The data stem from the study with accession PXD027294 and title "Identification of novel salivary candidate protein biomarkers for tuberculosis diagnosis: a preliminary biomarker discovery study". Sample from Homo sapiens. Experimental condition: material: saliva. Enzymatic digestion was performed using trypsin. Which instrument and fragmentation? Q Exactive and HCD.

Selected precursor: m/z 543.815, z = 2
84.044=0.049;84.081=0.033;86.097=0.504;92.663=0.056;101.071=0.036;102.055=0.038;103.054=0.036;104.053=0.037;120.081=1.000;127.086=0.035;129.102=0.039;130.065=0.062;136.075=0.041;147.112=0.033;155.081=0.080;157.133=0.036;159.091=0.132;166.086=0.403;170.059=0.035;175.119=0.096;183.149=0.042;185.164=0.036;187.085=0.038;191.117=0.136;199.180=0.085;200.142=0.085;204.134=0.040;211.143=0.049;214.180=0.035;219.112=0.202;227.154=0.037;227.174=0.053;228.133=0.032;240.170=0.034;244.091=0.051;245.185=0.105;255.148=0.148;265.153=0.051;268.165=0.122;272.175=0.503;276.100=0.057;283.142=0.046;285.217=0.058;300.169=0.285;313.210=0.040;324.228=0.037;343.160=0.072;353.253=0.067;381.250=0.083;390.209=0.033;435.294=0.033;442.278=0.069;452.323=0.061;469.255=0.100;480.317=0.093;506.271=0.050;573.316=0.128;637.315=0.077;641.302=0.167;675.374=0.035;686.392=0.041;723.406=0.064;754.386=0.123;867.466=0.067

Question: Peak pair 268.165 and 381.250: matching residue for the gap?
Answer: A gap of 113.085 fits leucine or isoleucine (L/I), residue mass 113.084.

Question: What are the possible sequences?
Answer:
  GPLLVQDVVF, almost certain, 99%

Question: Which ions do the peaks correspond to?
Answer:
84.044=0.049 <imm(Q-NH3)>;84.081=0.033 <?>;86.097=0.504 <imm(L/I)>;92.663=0.056 <?>;101.071=0.036 <imm(Q)>;102.055=0.038 <?>;103.054=0.036 <?>;104.053=0.037 <?>;120.081=1.000 <imm(F)>;127.086=0.035 <a2+>;129.102=0.039 <?>;130.065=0.062 <?>;136.075=0.041 <?>;147.112=0.033 <?>;155.081=0.080 <b2+>;157.133=0.036 <?>;159.091=0.132 <?>;166.086=0.403 <y1+>;170.059=0.035 <?>;175.119=0.096 <?>;183.149=0.042 <?>;185.164=0.036 <?>;187.085=0.038 <?>;191.117=0.136 <?>;199.180=0.085 <?>;200.142=0.085 <?>;204.134=0.040 <?>;211.143=0.049 <?>;214.180=0.035 <?>;219.112=0.202 <?>;227.154=0.037 <?>;227.174=0.053 <?>;228.133=0.032 <?>;240.170=0.034 <a3+>;244.091=0.051 <?>;245.185=0.105 <?>;255.148=0.148 <?>;265.153=0.051 <y2+>;268.165=0.122 <b3+>;272.175=0.503 <?>;276.100=0.057 <?>;283.142=0.046 <?>;285.217=0.058 <?>;300.169=0.285 <?>;313.210=0.040 <?>;324.228=0.037 <internal-PLL>;343.160=0.072 <internal-VQD>;353.253=0.067 <a4+>;381.250=0.083 <b4+>;390.209=0.033 <?>;435.294=0.033 <?>;442.278=0.069 <?>;452.323=0.061 <a5+>;469.255=0.100 <?>;480.317=0.093 <b5+>;506.271=0.050 <?>;573.316=0.128 <?>;637.315=0.077 <?>;641.302=0.167 <?>;675.374=0.035 <?>;686.392=0.041 <?>;723.406=0.064 <b7+>;754.386=0.123 <?>;867.466=0.067 <?>

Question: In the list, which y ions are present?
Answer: y1 and y2.

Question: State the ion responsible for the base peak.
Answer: The peak at m/z 120.081 is imm(F): the immonium ion of phenylalanine.